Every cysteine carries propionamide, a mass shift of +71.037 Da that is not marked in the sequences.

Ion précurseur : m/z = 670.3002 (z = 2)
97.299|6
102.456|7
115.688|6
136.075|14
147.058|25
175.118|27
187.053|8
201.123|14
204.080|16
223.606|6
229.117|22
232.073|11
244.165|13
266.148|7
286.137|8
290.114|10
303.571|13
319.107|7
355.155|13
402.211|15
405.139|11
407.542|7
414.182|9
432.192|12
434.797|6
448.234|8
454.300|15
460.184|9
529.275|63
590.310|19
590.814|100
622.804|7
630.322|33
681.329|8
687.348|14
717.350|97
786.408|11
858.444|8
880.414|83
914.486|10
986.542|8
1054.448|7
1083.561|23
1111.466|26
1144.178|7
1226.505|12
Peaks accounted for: [(136.075, "Imm-Y"), (175.118, "y1"), (201.123, "a2"), (204.080, "internal GC-CO"), (229.117, "b2"), (232.073, "internal GC"), (286.137, "b3"), (432.192, "y7-NH3(2+)"), (460.184, "b4"), (529.275, "y4"), (630.322, "y5"), (717.350, "y6"), (880.414, "y7"), (1054.448, "y8"), (1111.466, "y9"), (1226.505, "y10")]
Candidates:
1. LDGCYSTPQER	very high, 99%
Modified residues: only the fixed ones; Precursor mass error: -1.2 ppm; Share of listed intensity explained: 53%; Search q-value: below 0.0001; Taxon: Bos taurus; Order not shown by the fragments: P8-E10

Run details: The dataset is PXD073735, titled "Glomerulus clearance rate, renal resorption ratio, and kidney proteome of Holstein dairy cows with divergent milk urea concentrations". Sample organism: Bos taurus. Sample details: strain: German Holstein; material: kidney cortex and medulla; medium: total mixed ration, 15% crude protein. The enzyme used for digestion was trypsin. Which instrument? Q Exactive HF.